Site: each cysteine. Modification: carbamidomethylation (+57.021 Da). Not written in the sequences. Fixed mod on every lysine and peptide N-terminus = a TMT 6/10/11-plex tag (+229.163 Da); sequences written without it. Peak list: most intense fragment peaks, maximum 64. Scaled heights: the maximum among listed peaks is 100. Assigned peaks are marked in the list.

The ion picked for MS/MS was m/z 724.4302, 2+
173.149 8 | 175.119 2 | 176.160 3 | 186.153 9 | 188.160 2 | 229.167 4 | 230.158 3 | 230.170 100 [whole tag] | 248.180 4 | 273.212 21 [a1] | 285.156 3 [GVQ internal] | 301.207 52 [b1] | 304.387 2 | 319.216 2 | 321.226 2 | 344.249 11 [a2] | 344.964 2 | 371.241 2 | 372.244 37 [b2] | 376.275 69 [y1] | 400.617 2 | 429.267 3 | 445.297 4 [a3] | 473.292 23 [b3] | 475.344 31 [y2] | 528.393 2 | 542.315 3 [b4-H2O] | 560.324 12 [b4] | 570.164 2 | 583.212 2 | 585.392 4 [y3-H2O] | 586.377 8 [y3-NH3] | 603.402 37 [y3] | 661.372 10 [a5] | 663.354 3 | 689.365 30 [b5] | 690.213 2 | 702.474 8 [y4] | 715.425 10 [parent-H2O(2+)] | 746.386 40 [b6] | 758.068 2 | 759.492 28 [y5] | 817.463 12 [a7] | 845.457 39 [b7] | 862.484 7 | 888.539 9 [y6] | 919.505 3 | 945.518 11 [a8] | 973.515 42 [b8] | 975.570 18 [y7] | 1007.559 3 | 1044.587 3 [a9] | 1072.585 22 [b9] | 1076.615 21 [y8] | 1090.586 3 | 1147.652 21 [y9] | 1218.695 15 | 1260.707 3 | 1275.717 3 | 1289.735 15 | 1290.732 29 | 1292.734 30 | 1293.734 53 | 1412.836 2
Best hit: AATSEGVQVK
Reliability: 0.99
Modifications: only the fixed ones | Intensity explained: 76% | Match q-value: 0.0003 | Protein: Methyl-CpG-binding protein 2 (MECP2, P51608) | Position in protein: 201-210 | Species: Homo sapiens | Measured neutral mass: 1446.846 Da | Order not shown by the fragments: none

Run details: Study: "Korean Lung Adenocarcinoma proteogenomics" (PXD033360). Organism(s): Homo sapiens. Recorded for this sample: material: lung tissue; clinical group: never-smoker lung adenocarcinoma without EGFR or ALK alteration; extract: tryptic peptides, high-pH reversed-phase fraction, global proteome; fraction: 14. The protein sample was treated with trypsin for digestion. Tandem mass spectra were obtained on Q Exactive by means of HCD fragmentation.